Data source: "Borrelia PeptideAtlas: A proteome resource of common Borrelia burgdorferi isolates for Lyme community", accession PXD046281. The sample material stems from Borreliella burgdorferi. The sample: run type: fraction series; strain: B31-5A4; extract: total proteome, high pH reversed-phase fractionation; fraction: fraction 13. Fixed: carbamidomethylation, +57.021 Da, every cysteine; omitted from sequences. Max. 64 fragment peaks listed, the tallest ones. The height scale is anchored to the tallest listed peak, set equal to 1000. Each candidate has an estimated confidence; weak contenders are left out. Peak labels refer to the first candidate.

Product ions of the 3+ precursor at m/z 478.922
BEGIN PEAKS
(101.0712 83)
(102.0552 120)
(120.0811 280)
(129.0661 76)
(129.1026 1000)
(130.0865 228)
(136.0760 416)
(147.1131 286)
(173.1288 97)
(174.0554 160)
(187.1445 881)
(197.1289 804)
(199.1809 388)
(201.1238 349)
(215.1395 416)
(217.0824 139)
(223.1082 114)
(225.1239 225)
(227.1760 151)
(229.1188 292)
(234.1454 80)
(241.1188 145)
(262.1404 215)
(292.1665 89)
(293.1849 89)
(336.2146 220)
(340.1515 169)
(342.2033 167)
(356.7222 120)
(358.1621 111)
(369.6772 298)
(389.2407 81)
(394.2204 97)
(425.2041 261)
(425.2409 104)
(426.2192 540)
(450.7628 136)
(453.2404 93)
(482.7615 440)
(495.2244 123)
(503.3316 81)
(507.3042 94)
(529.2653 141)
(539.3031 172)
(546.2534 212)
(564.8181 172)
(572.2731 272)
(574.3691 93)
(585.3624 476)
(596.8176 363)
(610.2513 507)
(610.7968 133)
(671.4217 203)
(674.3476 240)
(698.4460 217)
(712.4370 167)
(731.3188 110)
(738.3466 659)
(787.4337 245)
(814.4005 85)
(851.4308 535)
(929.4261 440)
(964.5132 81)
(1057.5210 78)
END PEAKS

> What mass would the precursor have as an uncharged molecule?
It is 1433.744 Da, since (m/z − 1.00728) × 3 gives that value.

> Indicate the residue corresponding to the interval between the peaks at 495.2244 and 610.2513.
The observed gap, 115.0269, agrees with the residue mass of aspartate (D), 115.0269.

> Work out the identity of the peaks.
102.0552 = a1, 129.1026 = y1-18, 130.0865 = y1-17, 147.1131 = y1, 215.1395 = a2, 225.1239 = b2-18, 234.1454 = y2, 340.1515 = b3-18, 342.2033 = int(LDL), 358.1621 = b3, 369.6772 = y6(2+), 394.2204 = y7-64(2+), 426.2192 = y7(2+), 450.7628 = y8-64(2+), 453.2404 = b4-18, 482.7615 = y8(2+), 495.2244 = y4, 507.3042 = y9-64(2+), 539.3031 = y9(2+), 546.2534 = y5-64, 564.8181 = y10-64(2+), 596.8176 = y10(2+), 610.2513 = y5, 674.3476 = y6-64, 738.3466 = y6, 787.4337 = y7-64, 851.4308 = y7, 964.5132 = y8

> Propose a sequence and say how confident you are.
ELDLILKDM[+15.9949]NSK
Confidence: 0.99
Runners-up: none found